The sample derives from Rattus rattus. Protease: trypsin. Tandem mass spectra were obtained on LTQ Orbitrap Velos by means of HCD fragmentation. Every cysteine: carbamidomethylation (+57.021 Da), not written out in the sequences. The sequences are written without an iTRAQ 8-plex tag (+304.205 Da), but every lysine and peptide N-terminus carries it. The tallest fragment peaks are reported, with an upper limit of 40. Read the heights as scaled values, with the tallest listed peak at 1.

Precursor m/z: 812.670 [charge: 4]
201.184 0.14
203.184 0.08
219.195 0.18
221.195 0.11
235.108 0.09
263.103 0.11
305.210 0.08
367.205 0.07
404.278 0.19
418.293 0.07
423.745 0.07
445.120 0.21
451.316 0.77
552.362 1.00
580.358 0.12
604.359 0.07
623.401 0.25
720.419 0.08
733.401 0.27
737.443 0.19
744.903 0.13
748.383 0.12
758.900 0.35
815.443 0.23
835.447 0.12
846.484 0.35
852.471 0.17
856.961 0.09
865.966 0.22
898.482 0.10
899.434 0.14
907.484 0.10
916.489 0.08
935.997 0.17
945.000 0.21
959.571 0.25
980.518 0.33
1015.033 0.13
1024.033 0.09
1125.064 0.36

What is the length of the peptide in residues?
25 amino acid residues.

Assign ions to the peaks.
451.316: y1
552.362: y2
623.401: y3
737.443: y4
852.471: y5
404.278: b1
604.359: b3
733.401: b4
846.484: b5
959.571: b6
758.900: b11^2+
815.443: b12^2+
865.966: b13^2+
916.489: b14^2+
945.000: b15^2+
980.518: b16^2+
1024.033: b17^2+
1125.064: b19^2+
720.419: y4-NH3
835.447: y5-NH3
856.961: b13-H2O^2+
907.484: b14-H2O^2+
935.997: b15-H2O^2+
1015.033: b17-H2O^2+
235.108: internal DF-CO
263.103: internal DF
305.210: intact tag

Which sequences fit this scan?
VAEELIFGTDHITTGASSDFDNATK
Confidence: high, 99%
Runners-up: none close

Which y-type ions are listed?
y1, y2, y3, y4 and y5.

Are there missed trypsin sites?
No, none.